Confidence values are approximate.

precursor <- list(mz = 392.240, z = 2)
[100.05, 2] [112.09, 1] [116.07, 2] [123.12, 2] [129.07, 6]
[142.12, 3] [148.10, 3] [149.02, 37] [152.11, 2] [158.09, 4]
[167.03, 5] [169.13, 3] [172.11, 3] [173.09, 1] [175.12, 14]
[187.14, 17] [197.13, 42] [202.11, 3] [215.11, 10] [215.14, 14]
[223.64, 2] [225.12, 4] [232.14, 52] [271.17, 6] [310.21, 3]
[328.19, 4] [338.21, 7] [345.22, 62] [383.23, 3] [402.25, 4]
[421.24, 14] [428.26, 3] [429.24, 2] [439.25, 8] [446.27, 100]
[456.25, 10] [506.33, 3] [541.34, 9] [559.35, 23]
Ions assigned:
* 175.12 = y1 +R
* 232.14 = y2 +G
* 345.22 = y3 +L
* 446.27 = y4 +T
* 223.64 = y4++
* 559.35 = y5 +L
* 225.12 = b2 +(-17.03)-QI
* 338.21 = b3 +L
* 439.25 = b4 +T
* 158.09 = y1-NH3
* 215.11 = y2-NH3
* 328.19 = y3-NH3
* 428.26 = y4-H2O
* 429.24 = y4-NH3
* 541.34 = y5-H2O
* 271.17 = y5-H2O++
* 421.24 = b4-H2O
* 197.13 = a2
* 310.21 = a3
* 383.23 = parent-H2O++
* 187.14 = int. LT-CO
* 215.14 = int. LT
* 112.09 = imm. R-NH3
Peptide: (-17.03)-QILTLGR - 0.99
Calculated mass: 782.4650 Da | Explained intensity: 82% | Cleavages seen: 5 of 6 | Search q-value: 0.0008 | Measured neutral mass: 782.465 Da | Residues the ladder does not order: Q1-I2

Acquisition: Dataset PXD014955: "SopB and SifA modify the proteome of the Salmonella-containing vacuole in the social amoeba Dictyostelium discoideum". Species in the dataset: Dictyostelium discoideum and Salmonella enterica subsp. enterica serovar Typhimurium str. 14028S. Recorded for this sample: fraction: gel slice 5. Peptides were produced with trypsin as the protease. How were the spectra acquired? On Q Exactive, using HCD.